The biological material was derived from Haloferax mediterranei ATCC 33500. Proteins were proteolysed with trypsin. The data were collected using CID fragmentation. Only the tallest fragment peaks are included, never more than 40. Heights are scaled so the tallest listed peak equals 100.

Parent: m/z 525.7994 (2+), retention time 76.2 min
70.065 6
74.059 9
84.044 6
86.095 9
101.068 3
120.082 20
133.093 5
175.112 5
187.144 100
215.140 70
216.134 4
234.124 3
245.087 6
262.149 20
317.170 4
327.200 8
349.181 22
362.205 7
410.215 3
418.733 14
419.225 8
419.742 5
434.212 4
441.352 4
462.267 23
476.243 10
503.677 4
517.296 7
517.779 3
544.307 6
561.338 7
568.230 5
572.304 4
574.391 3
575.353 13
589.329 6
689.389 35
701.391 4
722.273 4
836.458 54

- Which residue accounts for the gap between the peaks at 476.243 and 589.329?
  A residue mass of 113.084, that of leucine or isoleucine (L/I), matches the observed gap of 113.086.

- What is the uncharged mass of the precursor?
  Taking the proton mass 1.00728 off the m/z and then multiplying by 2 gives 1049.584 Da.

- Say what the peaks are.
  y2 +SR = 262.149 | y3 +S = 349.181 | y4 +I = 462.267 | y5 +L = 575.353 | y6 +N = 689.389 | y7 +F = 836.458 | y7^2 = 418.733 | b2 +TL = 215.140 | b3 +F = 362.205 | b4 +N = 476.243 | b5 +L = 589.329 | y7-NH3^2 = 410.215 | b5-NH3 = 572.304 | a1 = 74.059 | a2 = 187.144 | a5 = 561.338 | precursor-NH3^2 = 517.296 | imm. L/I = 86.095 | imm. F = 120.082

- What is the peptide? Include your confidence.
  TLFNLISSR
Conf.: confident, 99%